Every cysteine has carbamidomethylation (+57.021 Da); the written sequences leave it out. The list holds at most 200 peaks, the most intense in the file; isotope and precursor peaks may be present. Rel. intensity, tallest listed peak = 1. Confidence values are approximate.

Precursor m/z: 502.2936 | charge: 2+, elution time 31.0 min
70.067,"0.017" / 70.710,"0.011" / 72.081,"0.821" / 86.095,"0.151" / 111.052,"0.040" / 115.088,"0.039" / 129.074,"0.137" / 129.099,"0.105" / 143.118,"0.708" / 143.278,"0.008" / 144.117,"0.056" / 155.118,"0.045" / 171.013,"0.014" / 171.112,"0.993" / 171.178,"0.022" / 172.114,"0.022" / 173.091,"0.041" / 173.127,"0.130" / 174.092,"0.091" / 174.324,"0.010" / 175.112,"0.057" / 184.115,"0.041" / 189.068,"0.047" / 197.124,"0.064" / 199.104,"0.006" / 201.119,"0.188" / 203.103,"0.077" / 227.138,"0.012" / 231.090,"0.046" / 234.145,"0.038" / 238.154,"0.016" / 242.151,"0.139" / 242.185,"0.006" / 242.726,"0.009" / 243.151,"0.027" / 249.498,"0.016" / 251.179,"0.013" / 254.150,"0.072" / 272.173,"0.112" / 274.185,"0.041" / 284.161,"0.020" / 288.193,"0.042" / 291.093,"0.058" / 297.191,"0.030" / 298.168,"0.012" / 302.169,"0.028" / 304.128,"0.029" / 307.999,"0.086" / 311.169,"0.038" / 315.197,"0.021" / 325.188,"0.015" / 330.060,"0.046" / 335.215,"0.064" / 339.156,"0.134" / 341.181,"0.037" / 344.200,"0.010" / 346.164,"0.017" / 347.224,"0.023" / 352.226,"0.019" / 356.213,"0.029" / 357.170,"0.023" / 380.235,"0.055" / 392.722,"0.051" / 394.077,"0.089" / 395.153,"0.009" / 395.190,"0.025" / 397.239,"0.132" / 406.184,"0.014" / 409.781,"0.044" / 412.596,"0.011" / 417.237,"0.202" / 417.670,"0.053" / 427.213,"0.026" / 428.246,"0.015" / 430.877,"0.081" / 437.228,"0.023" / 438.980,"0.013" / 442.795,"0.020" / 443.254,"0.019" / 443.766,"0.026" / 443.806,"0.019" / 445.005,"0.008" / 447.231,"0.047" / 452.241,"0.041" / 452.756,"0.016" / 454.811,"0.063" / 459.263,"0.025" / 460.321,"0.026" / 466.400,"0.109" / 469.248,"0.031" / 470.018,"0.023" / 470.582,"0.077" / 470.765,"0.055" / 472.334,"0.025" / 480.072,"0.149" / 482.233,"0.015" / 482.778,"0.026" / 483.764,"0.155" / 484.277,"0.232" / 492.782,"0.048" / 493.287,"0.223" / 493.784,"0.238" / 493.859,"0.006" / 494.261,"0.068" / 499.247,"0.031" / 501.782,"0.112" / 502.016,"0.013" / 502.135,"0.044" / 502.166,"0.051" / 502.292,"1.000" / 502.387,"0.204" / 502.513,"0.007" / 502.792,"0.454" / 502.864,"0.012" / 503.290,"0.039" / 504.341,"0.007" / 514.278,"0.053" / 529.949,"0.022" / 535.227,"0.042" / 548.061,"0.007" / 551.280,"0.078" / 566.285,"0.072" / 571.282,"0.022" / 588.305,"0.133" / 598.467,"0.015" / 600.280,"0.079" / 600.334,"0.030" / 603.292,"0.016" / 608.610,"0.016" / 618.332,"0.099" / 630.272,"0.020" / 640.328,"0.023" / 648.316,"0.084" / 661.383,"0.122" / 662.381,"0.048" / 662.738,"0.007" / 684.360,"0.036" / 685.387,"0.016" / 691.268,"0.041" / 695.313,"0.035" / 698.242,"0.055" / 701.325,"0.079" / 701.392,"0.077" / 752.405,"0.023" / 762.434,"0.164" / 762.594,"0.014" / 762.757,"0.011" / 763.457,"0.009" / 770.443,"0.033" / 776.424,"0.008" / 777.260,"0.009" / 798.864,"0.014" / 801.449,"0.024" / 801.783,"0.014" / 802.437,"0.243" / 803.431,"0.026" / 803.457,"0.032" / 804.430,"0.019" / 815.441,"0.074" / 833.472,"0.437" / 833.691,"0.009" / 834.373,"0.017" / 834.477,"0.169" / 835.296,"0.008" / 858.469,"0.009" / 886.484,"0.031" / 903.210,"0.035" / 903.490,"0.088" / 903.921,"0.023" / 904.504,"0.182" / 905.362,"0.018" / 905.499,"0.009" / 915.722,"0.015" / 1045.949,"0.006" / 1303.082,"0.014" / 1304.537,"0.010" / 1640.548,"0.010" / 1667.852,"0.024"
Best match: VAATNSLLSK - confident, 99%
Mods: none; Mass error: +1.7 ppm; Share of listed intensity explained: 49%; Cleavages seen: 7 of 9; From protein: acetyl-CoA C-acyltransferase (L484_017921, W9RJR4); Order not fixed by the main ion series: N5-S6, S9-K10
Annotation: imm. V (72.081), imm. L/I (86.095), a2 (143.118), b2 (171.112), b2+i (172.114), internal AT (173.091), y2 (234.145), b3 (242.151), b4-18 (325.188), y3 (347.224), y8^2 (417.237), internal NSLL (428.246), y9^2 (452.756), y4 (460.321), p-18^2 (493.287), p-17^2 (493.784), p^2 (502.292), p^2+i (502.792), p^2+2i (503.290), b7-17 (640.328), y6 (661.383), y6+i (662.381), y7 (762.434), b8 (770.443), y8 (833.472), y8+i (834.477), y9-18 (886.484), y9 (904.504)

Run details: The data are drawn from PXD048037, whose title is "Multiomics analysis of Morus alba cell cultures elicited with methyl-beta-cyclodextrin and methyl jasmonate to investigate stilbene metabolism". Organism: Morus alba. Sample details: material: suspension culture cells; extract: total protein, phenol extraction, tryptic digest; time: 72 h. Protease used: trypsin. Instrument used: 6550 iFunnel Q-TOF LC/MS. Fragmentation used: CID.